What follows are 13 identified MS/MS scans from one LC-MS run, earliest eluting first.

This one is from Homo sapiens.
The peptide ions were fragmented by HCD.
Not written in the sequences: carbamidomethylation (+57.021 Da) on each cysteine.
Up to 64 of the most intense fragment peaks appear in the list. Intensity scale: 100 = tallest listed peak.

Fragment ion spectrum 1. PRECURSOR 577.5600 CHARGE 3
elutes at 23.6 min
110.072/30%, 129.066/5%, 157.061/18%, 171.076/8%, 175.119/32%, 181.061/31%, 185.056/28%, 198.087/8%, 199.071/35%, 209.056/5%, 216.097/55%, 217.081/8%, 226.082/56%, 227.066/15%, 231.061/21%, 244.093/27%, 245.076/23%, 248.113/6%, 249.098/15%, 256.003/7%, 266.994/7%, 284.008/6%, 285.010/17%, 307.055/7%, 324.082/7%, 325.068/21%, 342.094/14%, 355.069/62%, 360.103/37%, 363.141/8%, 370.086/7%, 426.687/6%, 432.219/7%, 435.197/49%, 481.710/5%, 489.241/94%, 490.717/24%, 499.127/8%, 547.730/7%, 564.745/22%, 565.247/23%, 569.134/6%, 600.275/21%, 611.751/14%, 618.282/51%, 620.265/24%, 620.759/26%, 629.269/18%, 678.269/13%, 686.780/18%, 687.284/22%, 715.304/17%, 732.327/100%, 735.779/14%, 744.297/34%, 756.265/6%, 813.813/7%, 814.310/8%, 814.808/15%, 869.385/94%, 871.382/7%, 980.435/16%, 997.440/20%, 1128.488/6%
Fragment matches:
| m/z | ion |
|---|---|
| 175.119 | y1 |
| 432.219 | y3 |
| 489.241 | y4 |
| 618.282 | y5 |
| 732.327 | y6 |
| 869.385 | y7 |
| 435.197 | y7^2 |
| 997.440 | y8 |
| 1128.488 | y9 |
| 564.745 | y9^2 |
| 629.269 | y10^2 |
| 686.780 | y11^2 |
| 744.297 | y12^2 |
| 244.093 | b2 |
| 600.275 | y5-H2O |
| 715.304 | y6-NH3 |
| 426.687 | y7-NH3^2 |
| 490.717 | y8-NH3^2 |
| 620.265 | y10-H2O^2 |
| 620.759 | y10-NH3^2 |
| 678.269 | y11-NH3^2 |
| 735.779 | y12-NH3^2 |
| 226.082 | b2-H2O |
| 227.066 | b2-NH3 |
| 342.094 | b3-NH3 |
| 216.097 | a2 |
| 217.081 | internal-ED-CO |
| 231.061 | internal-DD |
| 245.076 | internal-ED |
| 360.103 | internal-EDD |
| 110.072 | imm. H |
| 565.247 | y9^2 iso1 |
| 687.284 | y11^2 iso1 |
Top hit: NEDDEMQHNEGQER
Posterior probability: 99%
Alternative assignments: nothing close
Cleavages seen: 11 of 13

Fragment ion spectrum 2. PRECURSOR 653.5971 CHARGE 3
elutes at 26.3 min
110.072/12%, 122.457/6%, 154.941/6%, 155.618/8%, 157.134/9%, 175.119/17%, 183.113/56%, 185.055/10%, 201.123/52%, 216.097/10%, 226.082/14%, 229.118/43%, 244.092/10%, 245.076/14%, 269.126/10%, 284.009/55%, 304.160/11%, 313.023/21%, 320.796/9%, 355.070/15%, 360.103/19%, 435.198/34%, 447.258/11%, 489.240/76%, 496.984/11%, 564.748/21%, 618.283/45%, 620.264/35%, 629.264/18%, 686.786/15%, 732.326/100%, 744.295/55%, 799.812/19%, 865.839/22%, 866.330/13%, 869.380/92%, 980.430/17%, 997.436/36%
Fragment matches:
| m/z | ion |
|---|---|
| 175.119 | y1 |
| 304.160 | y2 |
| 489.240 | y4 |
| 618.283 | y5 |
| 732.326 | y6 |
| 869.380 | y7 |
| 435.198 | y7^2 |
| 997.436 | y8 |
| 564.748 | y9^2 |
| 629.264 | y10^2 |
| 686.786 | y11^2 |
| 744.295 | y12^2 |
| 865.839 | y14^2 |
| 229.118 | b2 |
| 980.430 | y8-NH3 |
| 620.264 | y10-H2O^2 |
| 799.812 | y13-H2O^2 |
| 201.123 | a2 |
| 216.097 | internal-NE-CO |
| 226.082 | internal-NE-H2O |
| 244.092 | internal-NE |
| 245.076 | internal-ED |
| 360.103 | internal-EDD |
| 110.072 | imm. H |
Top hit: LDNEDDEMQHNEGQER
Posterior probability: 99%
Alternative assignments: nothing close
Cleavages seen: 12 of 15

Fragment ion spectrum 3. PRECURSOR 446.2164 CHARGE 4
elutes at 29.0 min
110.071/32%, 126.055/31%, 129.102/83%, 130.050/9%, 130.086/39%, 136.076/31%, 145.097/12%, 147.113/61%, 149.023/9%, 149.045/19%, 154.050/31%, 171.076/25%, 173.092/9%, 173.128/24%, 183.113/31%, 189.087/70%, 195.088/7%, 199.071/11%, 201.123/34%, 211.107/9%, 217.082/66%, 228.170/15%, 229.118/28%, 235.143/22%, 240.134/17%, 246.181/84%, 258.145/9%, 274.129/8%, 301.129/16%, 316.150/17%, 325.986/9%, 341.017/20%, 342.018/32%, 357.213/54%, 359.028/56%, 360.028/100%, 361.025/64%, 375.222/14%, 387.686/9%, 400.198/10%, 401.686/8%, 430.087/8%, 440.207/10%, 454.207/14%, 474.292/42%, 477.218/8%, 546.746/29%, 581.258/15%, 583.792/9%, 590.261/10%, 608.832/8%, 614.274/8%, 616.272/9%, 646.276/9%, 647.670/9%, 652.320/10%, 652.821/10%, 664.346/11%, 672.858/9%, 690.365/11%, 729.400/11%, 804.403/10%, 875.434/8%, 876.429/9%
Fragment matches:
| m/z | ion |
|---|---|
| 147.113 | y1 |
| 246.181 | y2 |
| 375.222 | y3 |
| 474.292 | y4 |
| 690.365 | y6 |
| 804.403 | y7 |
| 583.792 | y11^2 |
| 652.320 | y12^2 |
| 217.082 | b2 |
| 316.150 | b3 |
| 616.272 | b5 |
| 454.207 | b8^2 |
| 546.746 | b10^2 |
| 590.261 | b11^2 |
| 129.102 | y1-H2O |
| 130.086 | y1-NH3 |
| 228.170 | y2-H2O |
| 357.213 | y3-H2O |
| 199.071 | b2-H2O |
| 581.258 | b11-H2O^2 |
| 189.087 | a2 |
| 195.088 | internal-HG |
| 201.123 | internal-EV-CO |
| 211.107 | internal-EV-H2O |
| 229.118 | internal-EV |
| 301.129 | internal-YH |
| 400.198 | internal-VYH |
| 110.071 | imm. H |
| 136.076 | imm. Y |
| 652.821 | y12^2 iso1 |
Top hit: SEVYHGPHANSEVEVK
Posterior probability: 99%
Alternative assignments: nothing close
Cleavages seen: 12 of 15

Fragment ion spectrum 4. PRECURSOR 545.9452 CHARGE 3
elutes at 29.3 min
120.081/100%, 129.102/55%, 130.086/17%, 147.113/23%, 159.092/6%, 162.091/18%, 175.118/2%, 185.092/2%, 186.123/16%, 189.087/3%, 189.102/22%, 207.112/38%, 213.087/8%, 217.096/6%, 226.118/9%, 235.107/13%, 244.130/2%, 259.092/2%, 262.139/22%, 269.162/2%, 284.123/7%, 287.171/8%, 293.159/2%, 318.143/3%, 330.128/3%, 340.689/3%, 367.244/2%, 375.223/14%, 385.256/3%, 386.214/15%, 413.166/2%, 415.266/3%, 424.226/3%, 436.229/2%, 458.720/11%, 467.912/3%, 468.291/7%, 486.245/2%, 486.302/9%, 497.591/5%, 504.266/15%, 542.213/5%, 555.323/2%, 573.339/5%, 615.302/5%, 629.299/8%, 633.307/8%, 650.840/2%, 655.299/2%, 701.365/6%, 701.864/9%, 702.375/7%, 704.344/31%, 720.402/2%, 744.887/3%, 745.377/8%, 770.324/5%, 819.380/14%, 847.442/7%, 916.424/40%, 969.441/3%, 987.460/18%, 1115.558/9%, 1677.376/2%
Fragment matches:
| m/z | ion |
|---|---|
| 147.113 | y1 |
| 262.139 | y2 |
| 375.223 | y3 |
| 504.266 | y4 |
| 633.307 | y5 |
| 704.344 | y6 |
| 916.424 | y8 |
| 458.720 | y8^2 |
| 987.460 | y9 |
| 1115.558 | y10 |
| 720.402 | b6 |
| 129.102 | y1-H2O |
| 130.086 | y1-NH3 |
| 244.130 | y2-H2O |
| 615.302 | y5-H2O |
| 284.123 | internal-APD |
| 330.128 | internal-AEE |
| 413.166 | internal-PDAE |
Top hit: [Carbamyl]-YSVKKAPDAEELDK
Posterior probability: 99%
Alternative assignments: nothing close
Cleavages seen: 9 of 13

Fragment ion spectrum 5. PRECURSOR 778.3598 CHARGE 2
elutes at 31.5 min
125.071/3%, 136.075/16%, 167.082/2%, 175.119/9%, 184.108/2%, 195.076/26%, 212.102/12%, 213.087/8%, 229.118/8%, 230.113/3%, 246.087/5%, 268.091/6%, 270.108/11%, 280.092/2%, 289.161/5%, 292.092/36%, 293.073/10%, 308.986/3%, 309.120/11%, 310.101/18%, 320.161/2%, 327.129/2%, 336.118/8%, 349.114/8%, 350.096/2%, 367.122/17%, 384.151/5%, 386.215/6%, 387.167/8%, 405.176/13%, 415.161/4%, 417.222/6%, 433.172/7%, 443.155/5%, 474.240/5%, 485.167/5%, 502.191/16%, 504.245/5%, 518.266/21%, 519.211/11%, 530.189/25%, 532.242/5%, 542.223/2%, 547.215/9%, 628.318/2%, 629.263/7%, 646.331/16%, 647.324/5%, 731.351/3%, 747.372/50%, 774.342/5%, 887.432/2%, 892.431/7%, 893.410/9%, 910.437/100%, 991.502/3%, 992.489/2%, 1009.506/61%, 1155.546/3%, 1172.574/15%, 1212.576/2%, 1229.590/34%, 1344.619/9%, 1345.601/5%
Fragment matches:
| m/z | ion |
|---|---|
| 175.119 | y1 |
| 289.161 | y2 |
| 417.222 | y3 |
| 518.266 | y4 |
| 646.331 | y5 |
| 747.372 | y6 |
| 910.437 | y7 |
| 1009.506 | y8 |
| 1172.574 | y9 |
| 1229.590 | y10 |
| 1344.619 | y11 |
| 212.102 | b2 |
| 327.129 | b3 |
| 384.151 | b4 |
| 547.215 | b5 |
| 628.318 | y5-H2O |
| 892.431 | y7-H2O |
| 893.410 | y7-NH3 |
| 991.502 | y8-H2O |
| 992.489 | y8-NH3 |
| 1155.546 | y9-NH3 |
| 1212.576 | y10-NH3 |
| 195.076 | b2-NH3 |
| 309.120 | b3-H2O |
| 310.101 | b3-NH3 |
| 367.122 | b4-NH3 |
| 530.189 | b5-NH3 |
| 629.263 | b6-NH3 |
| 184.108 | a2 |
| 213.087 | internal-PD |
| 230.113 | internal-TQ |
| 270.108 | internal-PDG |
| 320.161 | internal-GYV |
| 336.118 | internal-DGY |
| 433.172 | internal-PDGY |
| 532.242 | internal-PDGYV |
| 136.075 | imm. Y |
Top hit: NPDGYVYTQTQNR
Posterior probability: 99%
Alternative assignments: nothing close
Cleavages seen: 11 of 12

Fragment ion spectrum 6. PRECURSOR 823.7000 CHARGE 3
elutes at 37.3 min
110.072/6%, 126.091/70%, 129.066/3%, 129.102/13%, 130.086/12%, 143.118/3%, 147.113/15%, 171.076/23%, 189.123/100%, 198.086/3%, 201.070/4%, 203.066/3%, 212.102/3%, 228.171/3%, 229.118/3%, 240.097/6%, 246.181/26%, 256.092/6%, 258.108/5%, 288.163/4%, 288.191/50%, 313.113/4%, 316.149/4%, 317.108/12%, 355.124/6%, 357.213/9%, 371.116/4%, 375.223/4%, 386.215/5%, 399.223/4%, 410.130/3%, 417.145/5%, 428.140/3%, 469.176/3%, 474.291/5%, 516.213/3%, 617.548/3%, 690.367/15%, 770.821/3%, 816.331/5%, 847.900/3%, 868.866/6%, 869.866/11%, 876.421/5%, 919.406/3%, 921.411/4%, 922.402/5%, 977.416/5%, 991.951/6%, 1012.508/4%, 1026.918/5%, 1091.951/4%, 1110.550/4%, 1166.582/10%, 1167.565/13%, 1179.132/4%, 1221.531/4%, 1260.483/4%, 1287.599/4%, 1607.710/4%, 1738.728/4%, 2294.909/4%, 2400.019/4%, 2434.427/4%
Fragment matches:
| m/z | ion |
|---|---|
| 147.113 | y1 |
| 246.181 | y2 |
| 375.223 | y3 |
| 474.291 | y4 |
| 690.367 | y6 |
| 1012.508 | y9 |
| 1166.582 | y11 |
| 317.108 | b3 |
| 129.102 | y1-H2O |
| 130.086 | y1-NH3 |
| 228.171 | y2-H2O |
| 357.213 | y3-H2O |
| 316.149 | internal-SEV |
| 110.072 | imm. H |
Top hit: [Carbamyl]-ASDNPCSEVYHGPHANSEVEVK
Posterior probability: 90%
Alternative assignments: nothing close
Cleavages seen: 8 of 21

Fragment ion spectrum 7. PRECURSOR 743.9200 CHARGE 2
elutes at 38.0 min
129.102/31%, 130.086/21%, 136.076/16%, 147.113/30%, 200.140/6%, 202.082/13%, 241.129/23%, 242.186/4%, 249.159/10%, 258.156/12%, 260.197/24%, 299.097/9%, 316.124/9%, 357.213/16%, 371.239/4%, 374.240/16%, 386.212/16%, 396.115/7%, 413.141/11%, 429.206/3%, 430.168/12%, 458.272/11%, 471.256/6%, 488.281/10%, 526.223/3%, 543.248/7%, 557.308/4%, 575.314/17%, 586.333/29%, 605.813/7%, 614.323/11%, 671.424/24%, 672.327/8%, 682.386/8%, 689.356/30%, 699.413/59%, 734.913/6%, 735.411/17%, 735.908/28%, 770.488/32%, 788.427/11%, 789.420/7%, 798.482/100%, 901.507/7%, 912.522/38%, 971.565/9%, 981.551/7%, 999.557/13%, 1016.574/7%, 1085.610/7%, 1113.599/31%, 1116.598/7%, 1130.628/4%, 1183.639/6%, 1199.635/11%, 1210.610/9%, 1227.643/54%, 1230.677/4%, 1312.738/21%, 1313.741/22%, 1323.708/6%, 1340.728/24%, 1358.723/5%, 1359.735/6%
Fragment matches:
| m/z | ion |
|---|---|
| 147.113 | y1 |
| 260.197 | y2 |
| 374.240 | y3 |
| 488.281 | y4 |
| 575.314 | y5 |
| 689.356 | y6 |
| 788.427 | y7 |
| 901.507 | y8 |
| 1116.598 | y10 |
| 699.413 | b6 |
| 798.482 | b7 |
| 912.522 | b8 |
| 999.557 | b9 |
| 1113.599 | b10 |
| 557.308 | b10^2 |
| 1227.643 | b11 |
| 614.323 | b11^2 |
| 1340.728 | b12 |
| 129.102 | y1-H2O |
| 130.086 | y1-NH3 |
| 242.186 | y2-H2O |
| 357.213 | y3-NH3 |
| 471.256 | y4-NH3 |
| 672.327 | y6-NH3 |
| 682.386 | b6-NH3 |
| 981.551 | b9-H2O |
| 1210.610 | b11-NH3 |
| 605.813 | b11-NH3^2 |
| 1323.708 | b12-NH3 |
| 1199.635 | a11 |
| 734.913 | p-H2O^2 |
| 735.411 | p-NH3^2 |
| 202.082 | internal-NS |
| 316.124 | internal-NSN |
| 430.168 | internal-NSNN |
| 735.908 | p-NH3^2 iso1 |
Top hit: [Acetyl]-SKLSQLVNSNNLK
Posterior probability: 90%
Alternative assignments: nothing close
Cleavages seen: 9 of 12

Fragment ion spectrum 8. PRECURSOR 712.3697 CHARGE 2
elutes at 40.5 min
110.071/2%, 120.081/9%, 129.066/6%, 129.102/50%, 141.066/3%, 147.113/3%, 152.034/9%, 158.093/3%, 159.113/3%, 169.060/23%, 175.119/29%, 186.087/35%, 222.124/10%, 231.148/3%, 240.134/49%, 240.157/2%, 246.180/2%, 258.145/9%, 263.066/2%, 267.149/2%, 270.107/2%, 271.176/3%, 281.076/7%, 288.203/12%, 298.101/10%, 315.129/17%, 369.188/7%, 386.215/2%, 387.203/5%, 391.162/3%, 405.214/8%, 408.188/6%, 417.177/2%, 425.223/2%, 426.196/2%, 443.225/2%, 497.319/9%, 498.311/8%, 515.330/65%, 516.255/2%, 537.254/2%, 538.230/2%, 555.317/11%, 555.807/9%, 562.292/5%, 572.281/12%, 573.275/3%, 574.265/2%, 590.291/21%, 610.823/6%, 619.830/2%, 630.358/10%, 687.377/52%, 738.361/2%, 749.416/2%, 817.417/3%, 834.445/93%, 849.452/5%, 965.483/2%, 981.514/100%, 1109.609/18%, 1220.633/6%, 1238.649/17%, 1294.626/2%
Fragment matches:
| m/z | ion |
|---|---|
| 175.119 | y1 |
| 288.203 | y2 |
| 515.330 | y4 |
| 630.358 | y5 |
| 687.377 | y6 |
| 834.445 | y7 |
| 981.514 | y8 |
| 1109.609 | y9 |
| 1238.649 | y10 |
| 619.830 | y10^2 |
| 186.087 | b2 |
| 315.129 | b3 |
| 443.225 | b4 |
| 590.291 | b5 |
| 369.188 | b6^2 |
| 271.176 | y2-NH3 |
| 497.319 | y4-H2O |
| 817.417 | y7-NH3 |
| 1220.633 | y10-H2O |
| 610.823 | y10-H2O^2 |
| 169.060 | b2-NH3 |
| 298.101 | b3-NH3 |
| 426.196 | b4-NH3 |
| 572.281 | b5-H2O |
| 158.093 | a2 |
| 240.134 | internal-EK-H2O |
| 258.145 | internal-EK |
| 387.203 | internal-EKF-H2O |
| 405.214 | internal-EKF |
| 120.081 | imm. F |
Top hit: GQEKFFGDQVLR
Posterior probability: 99%
Alternative assignments: nothing close
Cleavages seen: 9 of 11

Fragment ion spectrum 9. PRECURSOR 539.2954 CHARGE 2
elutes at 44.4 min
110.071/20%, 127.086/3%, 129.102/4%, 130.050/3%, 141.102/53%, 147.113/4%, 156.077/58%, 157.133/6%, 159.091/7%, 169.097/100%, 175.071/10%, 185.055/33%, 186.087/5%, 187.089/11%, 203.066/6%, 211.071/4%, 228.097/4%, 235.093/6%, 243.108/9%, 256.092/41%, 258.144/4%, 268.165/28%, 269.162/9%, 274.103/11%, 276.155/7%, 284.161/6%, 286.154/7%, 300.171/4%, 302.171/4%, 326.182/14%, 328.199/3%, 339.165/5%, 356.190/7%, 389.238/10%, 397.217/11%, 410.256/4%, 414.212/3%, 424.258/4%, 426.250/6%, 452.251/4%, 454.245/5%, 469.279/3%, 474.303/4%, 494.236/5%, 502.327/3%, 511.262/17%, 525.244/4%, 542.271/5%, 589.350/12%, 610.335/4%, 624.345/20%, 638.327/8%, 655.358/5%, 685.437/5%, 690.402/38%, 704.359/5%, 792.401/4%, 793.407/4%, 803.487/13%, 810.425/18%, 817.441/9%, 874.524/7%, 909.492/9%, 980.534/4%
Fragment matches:
| m/z | ion |
|---|---|
| 156.077 | y1 |
| 269.162 | y2 |
| 326.182 | y3 |
| 397.217 | y4 |
| 511.262 | y5 |
| 624.345 | y6 |
| 810.425 | y7 |
| 909.492 | y8 |
| 980.534 | y9 |
| 169.097 | b2 |
| 268.165 | b3 |
| 454.245 | b4 |
| 494.236 | y5-NH3 |
| 792.401 | b8-NH3 |
| 141.102 | a2 |
| 426.250 | a4 |
| 186.087 | internal-NA |
| 243.108 | internal-NAG |
| 286.154 | internal-VW |
| 300.171 | internal-WL |
| 356.190 | internal-LNAG |
| 414.212 | internal-WLN |
| 110.071 | imm. H |
| 159.091 | imm. W |
| 793.407 | b8-NH3 iso1 |
Top hit: PAVWLNAGIH
Posterior probability: 99%
Alternative assignments: nothing close
Cleavages seen: 9 of 9

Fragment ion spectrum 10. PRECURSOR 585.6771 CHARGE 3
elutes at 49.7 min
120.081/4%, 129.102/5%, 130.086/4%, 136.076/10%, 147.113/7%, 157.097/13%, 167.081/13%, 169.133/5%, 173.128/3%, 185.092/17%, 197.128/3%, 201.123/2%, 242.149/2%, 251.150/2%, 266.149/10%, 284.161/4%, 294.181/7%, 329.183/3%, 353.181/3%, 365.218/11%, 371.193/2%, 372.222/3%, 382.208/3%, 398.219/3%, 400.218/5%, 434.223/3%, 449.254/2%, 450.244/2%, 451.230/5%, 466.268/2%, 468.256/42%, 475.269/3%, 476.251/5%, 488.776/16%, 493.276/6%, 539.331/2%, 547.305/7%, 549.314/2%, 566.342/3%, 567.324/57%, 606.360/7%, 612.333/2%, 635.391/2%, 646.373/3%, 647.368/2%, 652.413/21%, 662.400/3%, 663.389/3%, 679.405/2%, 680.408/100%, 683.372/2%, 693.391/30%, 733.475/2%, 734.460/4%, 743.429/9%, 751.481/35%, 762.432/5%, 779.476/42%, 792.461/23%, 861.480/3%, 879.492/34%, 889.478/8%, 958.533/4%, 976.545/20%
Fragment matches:
| m/z | ion |
|---|---|
| 147.113 | y1 |
| 294.181 | y2 |
| 365.218 | y3 |
| 493.276 | y4 |
| 606.360 | y5 |
| 693.391 | y6 |
| 792.461 | y7 |
| 879.492 | y8 |
| 976.545 | y9 |
| 488.776 | y9^2 |
| 468.256 | b4 |
| 567.324 | b5 |
| 680.408 | b6 |
| 779.476 | b7 |
| 129.102 | y1-H2O |
| 130.086 | y1-NH3 |
| 475.269 | y4-H2O |
| 476.251 | y4-NH3 |
| 861.480 | y8-H2O |
| 958.533 | y9-H2O |
| 450.244 | b4-H2O |
| 451.230 | b4-NH3 |
| 549.314 | b5-H2O |
| 662.400 | b6-H2O |
| 539.331 | a5 |
| 652.413 | a6 |
| 751.481 | a7 |
| 157.097 | internal-PS-CO |
| 167.081 | internal-PS-H2O |
| 169.133 | internal-PV-CO |
| 173.128 | internal-SL-CO |
| 185.092 | internal-PS |
| 197.128 | internal-PV |
| 201.123 | internal-SL |
| 242.149 | internal-LQ |
| 266.149 | internal-VPS-H2O |
| 284.161 | internal-VPS |
| 329.183 | internal-SLQ |
| 371.193 | internal-PSVS |
| 400.218 | internal-SLQA |
| 612.333 | internal-PSVSLQ |
| 120.081 | imm. F |
Top hit: RPVDVLVPSVSLQAFK
Posterior probability: 99%
Alternative assignments: nothing close
Cleavages seen: 12 of 15

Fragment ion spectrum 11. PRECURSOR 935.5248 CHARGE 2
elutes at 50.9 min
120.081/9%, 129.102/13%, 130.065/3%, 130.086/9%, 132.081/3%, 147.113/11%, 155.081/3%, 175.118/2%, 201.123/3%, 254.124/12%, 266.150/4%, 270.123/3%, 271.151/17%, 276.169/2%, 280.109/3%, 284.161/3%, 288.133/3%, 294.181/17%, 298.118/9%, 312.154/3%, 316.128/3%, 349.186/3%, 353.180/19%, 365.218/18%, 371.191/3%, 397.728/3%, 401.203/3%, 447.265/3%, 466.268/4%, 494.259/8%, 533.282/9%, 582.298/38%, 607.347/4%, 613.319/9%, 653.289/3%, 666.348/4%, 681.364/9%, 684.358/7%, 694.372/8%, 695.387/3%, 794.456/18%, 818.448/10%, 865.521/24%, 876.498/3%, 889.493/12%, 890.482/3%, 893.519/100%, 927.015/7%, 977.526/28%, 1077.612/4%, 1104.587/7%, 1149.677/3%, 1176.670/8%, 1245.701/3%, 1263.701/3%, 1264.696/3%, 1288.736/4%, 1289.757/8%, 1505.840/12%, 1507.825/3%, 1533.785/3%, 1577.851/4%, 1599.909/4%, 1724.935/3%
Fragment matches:
| m/z | ion |
|---|---|
| 147.113 | y1 |
| 294.181 | y2 |
| 365.218 | y3 |
| 494.259 | y4 |
| 607.347 | y5 |
| 694.372 | y6 |
| 977.526 | y9 |
| 1288.736 | y12 |
| 1599.909 | y15 |
| 271.151 | b2 |
| 582.298 | b5 |
| 681.364 | b6 |
| 794.456 | b7 |
| 893.519 | b8 |
| 447.265 | b8^2 |
| 1077.612 | b10 |
| 1176.670 | b11 |
| 1263.701 | b12 |
| 1505.840 | b14 |
| 129.102 | y1-H2O |
| 130.086 | y1-NH3 |
| 276.169 | y2-H2O |
| 254.124 | b2-NH3 |
| 876.498 | b8-NH3 |
| 1245.701 | b12-H2O |
| 865.521 | a8 |
| 927.015 | p-NH3^2 |
| 201.123 | internal-SL |
| 266.150 | internal-VPS-H2O |
| 284.161 | internal-VPS |
| 312.154 | internal-PVD |
| 371.191 | internal-PSVS |
| 401.203 | internal-SLQ[Deamidated]A |
| 613.319 | internal-PSVSLQ[Deamidated] |
| 120.081 | imm. F |
| 1264.696 | b12 iso1 |
Top hit: NRPVDVLVPSVSLQ[Deamidated]AFK
Posterior probability: 99%
Alternative assignments: nothing close
Cleavages seen: 12 of 16

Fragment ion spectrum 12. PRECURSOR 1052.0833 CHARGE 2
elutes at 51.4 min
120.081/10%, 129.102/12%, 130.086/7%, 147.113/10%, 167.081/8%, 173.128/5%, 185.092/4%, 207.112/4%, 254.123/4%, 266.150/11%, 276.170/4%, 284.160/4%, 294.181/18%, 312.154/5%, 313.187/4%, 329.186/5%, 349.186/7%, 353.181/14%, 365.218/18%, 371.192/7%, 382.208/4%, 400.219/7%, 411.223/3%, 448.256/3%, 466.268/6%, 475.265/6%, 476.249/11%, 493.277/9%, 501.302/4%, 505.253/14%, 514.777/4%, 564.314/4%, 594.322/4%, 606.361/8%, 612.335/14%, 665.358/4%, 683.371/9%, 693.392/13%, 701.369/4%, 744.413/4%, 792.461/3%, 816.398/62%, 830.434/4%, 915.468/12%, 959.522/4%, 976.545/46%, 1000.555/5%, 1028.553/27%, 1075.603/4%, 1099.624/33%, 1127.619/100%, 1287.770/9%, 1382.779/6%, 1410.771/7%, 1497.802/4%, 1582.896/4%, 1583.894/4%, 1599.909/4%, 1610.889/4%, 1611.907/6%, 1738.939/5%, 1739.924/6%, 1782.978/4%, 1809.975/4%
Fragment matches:
| m/z | ion |
|---|---|
| 147.113 | y1 |
| 294.181 | y2 |
| 365.218 | y3 |
| 493.277 | y4 |
| 606.361 | y5 |
| 693.392 | y6 |
| 792.461 | y7 |
| 976.545 | y9 |
| 1075.603 | y10 |
| 1287.770 | y12 |
| 505.253 | b4 |
| 701.369 | b6 |
| 816.398 | b7 |
| 915.468 | b8 |
| 1028.553 | b9 |
| 514.777 | b9^2 |
| 1127.619 | b10 |
| 564.314 | b10^2 |
| 1410.771 | b13 |
| 1497.802 | b14 |
| 1610.889 | b15 |
| 1738.939 | b16 |
| 1809.975 | b17 |
| 129.102 | y1-H2O |
| 130.086 | y1-NH3 |
| 276.170 | y2-H2O |
| 475.265 | y4-H2O |
| 476.249 | y4-NH3 |
| 959.522 | y9-NH3 |
| 207.112 | a2 |
| 1000.555 | a9 |
| 1099.624 | a10 |
| 1382.779 | a13 |
| 1582.896 | a15 |
| 167.081 | internal-PS-H2O |
| 185.092 | internal-PS |
| 266.150 | internal-VPS-H2O |
| 284.160 | internal-VPS |
| 312.154 | internal-PVD |
| 313.187 | internal-LQA |
| 371.192 | internal-PSVS |
| 400.219 | internal-SLQA |
| 411.223 | internal-PVDV |
| 612.335 | internal-PSVSLQ |
| 120.081 | imm. F |
| 1583.894 | a15 iso1 |
Top hit: SFNRPVDVLVPSVSLQAFK
Posterior probability: 99%
Alternative assignments: nothing close
Cleavages seen: 13 of 18

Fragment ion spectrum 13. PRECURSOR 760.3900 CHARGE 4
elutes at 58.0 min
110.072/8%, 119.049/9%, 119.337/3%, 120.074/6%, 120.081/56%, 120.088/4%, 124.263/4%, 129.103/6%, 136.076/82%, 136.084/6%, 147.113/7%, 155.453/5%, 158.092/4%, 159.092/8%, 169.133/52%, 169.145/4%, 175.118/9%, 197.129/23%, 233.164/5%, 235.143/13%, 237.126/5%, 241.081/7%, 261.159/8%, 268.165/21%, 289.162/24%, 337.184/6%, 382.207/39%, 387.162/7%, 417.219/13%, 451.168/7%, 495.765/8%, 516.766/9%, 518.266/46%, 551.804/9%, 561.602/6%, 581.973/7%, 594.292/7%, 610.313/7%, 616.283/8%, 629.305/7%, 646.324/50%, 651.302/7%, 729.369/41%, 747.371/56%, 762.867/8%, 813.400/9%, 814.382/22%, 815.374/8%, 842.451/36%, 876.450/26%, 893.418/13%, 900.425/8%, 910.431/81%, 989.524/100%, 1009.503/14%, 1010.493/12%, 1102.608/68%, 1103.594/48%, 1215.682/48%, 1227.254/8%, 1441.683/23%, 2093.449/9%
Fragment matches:
| m/z | ion |
|---|---|
| 175.118 | y1 |
| 289.162 | y2 |
| 417.219 | y3 |
| 518.266 | y4 |
| 646.324 | y5 |
| 747.371 | y6 |
| 910.431 | y7 |
| 1009.503 | y8 |
| 495.765 | b8^2 |
| 158.092 | y1-NH3 |
| 169.133 | internal-PV-CO |
| 197.129 | internal-PV |
| 233.164 | internal-IF-CO |
| 261.159 | internal-IF |
| 268.165 | internal-PVA |
| 382.207 | internal-PVAN |
| 120.081 | imm. F |
| 136.076 | imm. Y |
Top hit: ILEKMDIFLLPVANPDGYVYTQTQNR
Posterior probability: 90%
Alternative assignments: nothing close
Cleavages seen: 9 of 25